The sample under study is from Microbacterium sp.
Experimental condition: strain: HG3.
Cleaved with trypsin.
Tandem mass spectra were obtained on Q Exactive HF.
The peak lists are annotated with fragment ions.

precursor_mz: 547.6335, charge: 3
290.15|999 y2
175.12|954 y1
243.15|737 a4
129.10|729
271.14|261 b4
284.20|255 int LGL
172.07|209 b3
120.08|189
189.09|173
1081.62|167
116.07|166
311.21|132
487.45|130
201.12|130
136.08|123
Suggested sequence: GGGVLGLIWNIRDDR
ID confidence: good, 90%
Modified residues: none
Chemical formula: C72H117N23O21
Monoisotopic mass: 1639.8794 Da
Precursor mass error: -0.5 ppm
Explained intensity: 64%
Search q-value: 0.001